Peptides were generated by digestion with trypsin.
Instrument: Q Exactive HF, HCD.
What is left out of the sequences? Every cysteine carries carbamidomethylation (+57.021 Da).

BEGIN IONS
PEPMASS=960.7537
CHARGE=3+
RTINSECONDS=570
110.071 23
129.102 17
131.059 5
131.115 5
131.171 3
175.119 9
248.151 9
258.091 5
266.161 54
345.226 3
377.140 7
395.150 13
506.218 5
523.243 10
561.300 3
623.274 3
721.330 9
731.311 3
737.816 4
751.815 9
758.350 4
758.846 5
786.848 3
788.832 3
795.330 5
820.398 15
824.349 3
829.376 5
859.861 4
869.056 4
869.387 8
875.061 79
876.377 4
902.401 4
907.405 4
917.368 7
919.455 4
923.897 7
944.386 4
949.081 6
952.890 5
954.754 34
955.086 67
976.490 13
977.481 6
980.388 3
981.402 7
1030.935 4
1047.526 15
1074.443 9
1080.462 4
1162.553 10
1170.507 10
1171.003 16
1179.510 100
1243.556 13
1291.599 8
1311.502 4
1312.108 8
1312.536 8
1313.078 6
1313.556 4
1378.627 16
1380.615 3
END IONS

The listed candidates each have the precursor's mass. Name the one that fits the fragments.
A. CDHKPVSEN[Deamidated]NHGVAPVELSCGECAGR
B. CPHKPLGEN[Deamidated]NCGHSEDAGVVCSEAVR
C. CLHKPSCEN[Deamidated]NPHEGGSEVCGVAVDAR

(B)

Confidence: fairly confident, 90%
Not ruled out: CPHKPLGENN[Deamidated]CGHSEDAGVVCSEAVR - doubtful, 5%
Fragment matches (top candidate): Imm-H at 110.07, y1 at 175.12, b2 at 258.09, int. HK at 266.16, y3 at 345.23, b3-H2O at 377.14, b3 at 395.15, b4-NH3 at 506.22, b4 at 523.24, y5 at 561.30, y6 at 721.33, b13 2+ at 751.82, y14 2+ at 758.35, y14 2+ isotope at 758.85, y15 2+ at 786.85, b14 2+ at 795.33, y7 at 820.40, y23 3+ at 829.38, b15 2+ at 859.86, y24 3+ at 875.06, y25 3+ at 907.41, b16 2+ at 917.37, b8 at 919.46, y17 2+ at 923.90, b17-NH3 2+ at 944.39, b17 2+ at 952.89, parent-H2O 3+ at 954.75, parent-NH3 3+ at 955.09, y9 at 976.49, b18 2+ at 981.40, b19 2+ at 1030.94, y10 at 1047.53, y20 2+ at 1074.44, b20 2+ at 1080.46, y11 at 1162.55, y22-H2O 2+ at 1170.51, y22-NH3 2+ at 1171.00, y22 2+ at 1179.51, y23 2+ at 1243.56, y12 at 1291.60, y13 at 1378.63